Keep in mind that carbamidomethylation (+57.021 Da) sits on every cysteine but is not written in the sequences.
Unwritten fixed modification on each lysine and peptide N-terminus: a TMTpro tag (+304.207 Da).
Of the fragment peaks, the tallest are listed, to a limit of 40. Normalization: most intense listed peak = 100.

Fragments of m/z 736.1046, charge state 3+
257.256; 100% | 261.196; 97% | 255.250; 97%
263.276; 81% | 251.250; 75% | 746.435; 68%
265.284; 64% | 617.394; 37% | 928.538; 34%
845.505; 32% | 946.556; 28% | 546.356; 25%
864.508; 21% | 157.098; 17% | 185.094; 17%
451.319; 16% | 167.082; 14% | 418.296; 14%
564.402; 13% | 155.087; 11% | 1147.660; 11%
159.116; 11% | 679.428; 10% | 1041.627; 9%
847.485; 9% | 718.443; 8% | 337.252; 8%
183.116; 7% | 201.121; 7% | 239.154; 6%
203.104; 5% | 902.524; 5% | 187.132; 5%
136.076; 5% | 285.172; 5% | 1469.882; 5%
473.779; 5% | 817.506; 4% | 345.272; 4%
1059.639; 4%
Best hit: LQAEVTLPSVQGDLK (near certain)
Molecular formula: C86[13C]14H170N20[15N]4O30
Calculated monoisotopic mass: 2205.2866 Da
Mass error: +2.4 ppm
Explained intensity: 35%
Cleavages seen: 11 of 14
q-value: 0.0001
From protein: Protein AHNAK2 isoform X2 (Ahnak2, A0A9J7FZR3)
Protein's organism: Cricetulus griseus
Fragment assignments: 418.296 (b1) | 451.319 (y1) | 473.779 (y6-NH3++) | 546.356 (b2) | 564.402 (y2) | 617.394 (b3) | 679.428 (y3) | 718.443 (y4-H2O) | 746.435 (b4) | 817.506 (a5) | 845.505 (b5) | 847.485 (y5-NH3) | 864.508 (y5) | 928.538 (b6-H2O) | 946.556 (b6) | 1041.627 (b7-H2O) | 1059.639 (b7) | 1147.660 (y8)

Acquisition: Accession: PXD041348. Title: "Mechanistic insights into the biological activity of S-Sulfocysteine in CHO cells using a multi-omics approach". Sample from Cricetulus griseus. Conditions of this sample: run type: fraction series; strain: CHO-K1 GS; material: cells; extract: tryptic peptides, high pH reversed-phase fraction; fraction: fraction 3. Proteolytic enzyme: trypsin. Acquisition was done on timsTOF Pro.